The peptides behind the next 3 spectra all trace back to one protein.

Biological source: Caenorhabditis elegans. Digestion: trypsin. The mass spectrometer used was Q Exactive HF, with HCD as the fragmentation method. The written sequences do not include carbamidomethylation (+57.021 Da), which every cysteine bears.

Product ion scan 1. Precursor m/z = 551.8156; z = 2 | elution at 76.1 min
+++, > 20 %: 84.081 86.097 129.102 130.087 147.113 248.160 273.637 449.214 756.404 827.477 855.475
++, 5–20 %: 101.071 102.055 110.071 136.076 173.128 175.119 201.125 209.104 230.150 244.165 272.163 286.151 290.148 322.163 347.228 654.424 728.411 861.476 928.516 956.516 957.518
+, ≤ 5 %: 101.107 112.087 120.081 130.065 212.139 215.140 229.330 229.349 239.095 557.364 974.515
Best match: [+42.0106]-SRYPPLVTK (99%)
Peak annotations:
147.113	y1
248.160	y2
347.228	y3
557.364	y5
654.424	y6
286.151	b2
449.214	b3
273.637	b4(2+)
322.163	b5(2+)
756.404	b6
855.475	b7
956.516	b8
129.102	y1-18
130.087	y1-17
230.150	y2-18
102.055	a1
728.411	a6
827.477	a7
173.128	int. VT-28
201.125	int. VT
84.081	K-17 immonium
86.097	L/I immonium
101.107	K immonium
112.087	R-17 immonium
136.076	Y immonium
957.518	b8 iso1

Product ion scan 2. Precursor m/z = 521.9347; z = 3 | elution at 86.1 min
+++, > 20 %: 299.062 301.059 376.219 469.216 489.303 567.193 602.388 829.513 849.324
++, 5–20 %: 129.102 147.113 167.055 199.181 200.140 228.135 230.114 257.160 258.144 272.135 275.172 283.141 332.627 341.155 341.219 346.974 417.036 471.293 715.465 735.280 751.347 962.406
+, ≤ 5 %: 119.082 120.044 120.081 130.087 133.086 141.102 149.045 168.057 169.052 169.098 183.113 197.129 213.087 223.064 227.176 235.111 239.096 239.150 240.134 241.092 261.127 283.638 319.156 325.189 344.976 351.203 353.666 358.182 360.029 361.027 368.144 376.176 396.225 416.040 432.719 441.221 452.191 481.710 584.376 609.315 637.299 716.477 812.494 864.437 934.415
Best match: RDS[+79.9663]QPANILLTQK (99%)
Peak annotations:
147.113	y1
275.172	y2
376.219	y3
489.303	y4
602.388	y5
715.465	y6
829.513	y7
272.135	b2
567.193	b4
332.627	b5(2+)
735.280	b6
368.144	b6(2+)
849.324	b7
962.406	b8
481.710	b8(2+)
129.102	y1-18
130.087	y1-17
257.160	y2-18
258.144	y2-17
471.293	y4-18
584.376	y5-18
812.494	y7-17
341.155	b3-98
469.216	b4-98
235.111	b4-98(2+)
283.638	b5-98(2+)
637.299	b6-98
319.156	b6-98(2+)
751.347	b7-98
376.176	b7-98(2+)
864.437	b8-98
432.719	b8-98(2+)
934.415	a8
141.102	int. PA-28
169.098	int. PA
199.181	int. IL-28
200.140	int. NI-28
227.176	int. IL
228.135	int. NI
230.114	int. TQ
283.141	int. PAN
341.219	int. NIL
396.225	int. PANI

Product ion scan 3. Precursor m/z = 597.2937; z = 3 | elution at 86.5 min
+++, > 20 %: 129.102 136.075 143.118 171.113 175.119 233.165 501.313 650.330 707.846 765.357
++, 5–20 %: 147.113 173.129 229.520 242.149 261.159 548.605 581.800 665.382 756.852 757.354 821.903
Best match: FIDDHNERFDNIVR (99%)
Peak annotations:
175.119	y1
501.313	y4
581.800	y9(2+)
650.330	y10(2+)
707.846	y11(2+)
765.357	y12(2+)
821.903	y13(2+)
261.159	b2
233.165	a2

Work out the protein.
AIP3 domain-containing protein (C14F11.4, B3WFT8).

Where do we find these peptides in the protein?
SRYPPLVTK (2-10), FIDDHNERFDNIVR (18-31), RDSQPANILLTQK (371-383).

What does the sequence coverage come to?
36 of 384 amino acid residues (9%).